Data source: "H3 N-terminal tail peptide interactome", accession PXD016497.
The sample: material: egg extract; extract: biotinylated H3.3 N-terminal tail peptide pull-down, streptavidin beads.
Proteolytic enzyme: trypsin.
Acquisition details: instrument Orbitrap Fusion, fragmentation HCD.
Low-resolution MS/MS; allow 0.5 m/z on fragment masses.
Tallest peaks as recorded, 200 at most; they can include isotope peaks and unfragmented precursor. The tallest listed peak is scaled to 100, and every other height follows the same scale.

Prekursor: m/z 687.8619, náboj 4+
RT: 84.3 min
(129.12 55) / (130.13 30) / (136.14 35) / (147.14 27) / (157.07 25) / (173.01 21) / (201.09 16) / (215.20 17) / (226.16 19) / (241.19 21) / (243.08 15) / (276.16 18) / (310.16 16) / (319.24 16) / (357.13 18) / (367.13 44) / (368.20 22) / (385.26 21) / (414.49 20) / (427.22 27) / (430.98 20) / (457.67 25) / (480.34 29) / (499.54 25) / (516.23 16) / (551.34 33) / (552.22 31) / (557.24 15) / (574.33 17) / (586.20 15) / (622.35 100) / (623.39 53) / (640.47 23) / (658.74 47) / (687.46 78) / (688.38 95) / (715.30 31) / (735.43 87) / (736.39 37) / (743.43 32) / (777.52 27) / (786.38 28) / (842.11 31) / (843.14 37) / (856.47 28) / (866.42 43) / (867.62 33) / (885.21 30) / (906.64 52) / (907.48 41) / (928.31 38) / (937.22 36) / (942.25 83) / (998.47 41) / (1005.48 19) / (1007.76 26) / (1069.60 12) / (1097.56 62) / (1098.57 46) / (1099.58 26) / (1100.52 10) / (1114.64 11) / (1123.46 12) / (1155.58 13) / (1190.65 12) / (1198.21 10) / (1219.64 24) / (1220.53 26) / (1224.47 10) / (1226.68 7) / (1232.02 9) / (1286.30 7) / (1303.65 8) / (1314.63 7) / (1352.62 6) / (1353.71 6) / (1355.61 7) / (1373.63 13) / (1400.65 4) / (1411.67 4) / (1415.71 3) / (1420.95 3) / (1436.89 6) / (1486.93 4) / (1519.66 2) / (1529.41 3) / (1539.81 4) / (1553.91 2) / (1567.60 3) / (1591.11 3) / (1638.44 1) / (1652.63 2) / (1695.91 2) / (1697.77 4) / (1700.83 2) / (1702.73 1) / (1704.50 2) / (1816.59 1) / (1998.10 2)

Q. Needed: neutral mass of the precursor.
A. A neutral mass of 2747.418 Da follows from (m/z − 1.00728) × 4.

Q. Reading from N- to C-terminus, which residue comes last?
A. Residue: lysine (K).

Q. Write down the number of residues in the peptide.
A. Length: 25 residues.

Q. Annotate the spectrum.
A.
- 129.12: y1-H2O
- 136.14: immonium Y
- 147.14: y1
- 173.01: a2
- 201.09: b2
- 276.16: y5(2+)
- 310.16: y2
- 357.13: b3
- 367.13: y3
- 480.34: y4
- 551.34: y5
- 586.20: a5
- 622.35: y6
- 623.39: y6+i
- 715.30: a6
- 735.43: y7
- 736.39: y7+i
- 743.43: b6
- 777.52: b14(2+)
- 842.11: b15(2+)
- 856.47: b7
- 866.42: y8
- 906.64: b16(2+)
- 942.25: b17(2+)
- 998.47: b9
- 1007.76: b18(2+)
- 1069.60: a10
- 1097.56: b10
- 1098.57: b10+i
- 1220.53: b23(2+)
- 1553.91: b14

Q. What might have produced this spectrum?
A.
* LSREQELAAVKQAEEEAMLAALGYK (99%)